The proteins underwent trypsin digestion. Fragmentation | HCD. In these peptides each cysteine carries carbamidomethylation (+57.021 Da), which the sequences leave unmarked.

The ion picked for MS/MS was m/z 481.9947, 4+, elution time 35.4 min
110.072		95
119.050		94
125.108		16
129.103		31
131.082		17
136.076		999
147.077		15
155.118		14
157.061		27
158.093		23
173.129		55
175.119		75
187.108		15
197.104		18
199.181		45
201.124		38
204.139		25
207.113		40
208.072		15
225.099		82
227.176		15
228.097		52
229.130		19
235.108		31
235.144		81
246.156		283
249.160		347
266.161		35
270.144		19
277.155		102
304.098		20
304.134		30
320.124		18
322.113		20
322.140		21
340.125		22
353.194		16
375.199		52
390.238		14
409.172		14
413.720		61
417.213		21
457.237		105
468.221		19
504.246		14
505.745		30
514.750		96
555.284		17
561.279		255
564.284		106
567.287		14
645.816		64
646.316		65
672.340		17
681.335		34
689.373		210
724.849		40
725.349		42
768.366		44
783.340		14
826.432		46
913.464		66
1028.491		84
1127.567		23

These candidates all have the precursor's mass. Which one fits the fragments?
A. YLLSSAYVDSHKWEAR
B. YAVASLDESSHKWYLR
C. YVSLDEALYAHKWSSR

A
Ion types: b and y; matched: 19 for A, 3 for B and 2 for C.

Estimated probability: 0.99
Peaks accounted for: 110.07 is immonium H | 136.08 is immonium Y | 158.09 is y1-17 | 173.13 is int LS-28 | 175.12 is y1 | 197.10 is int SH-28 | 199.18 is int LL-28 | 201.12 is int LS | 207.11 is int AY-28 | 225.10 is int SH | 227.18 is int LL | 229.13 is y2-17 | 235.11 is int AY | 246.16 is y2 | 249.16 is a2 | 266.16 is int HK | 277.16 is b2 | 322.11 is int DSH-18 | 322.14 is int SAY | 340.13 is int DSH | 353.19 is int SHK | 375.20 is y3 | 390.24 is b3 | 409.17 is int SSAY | 413.72 is y6^2 | 457.24 is y7^2 | 468.22 is int DSHK | 505.75 is y8-18^2 | 514.75 is y8^2 | 555.28 is y9-18^2 | 561.28 is y4 | 564.28 is y9^2 | 645.82 is y10^2 | 646.32 is y10^2+i | 681.34 is y11^2 | 689.37 is y5 | 724.85 is y12^2 | 725.35 is y12^2+i | 768.37 is y13^2 | 826.43 is y6 | 913.46 is y7 | 1028.49 is y8 | 1127.57 is y9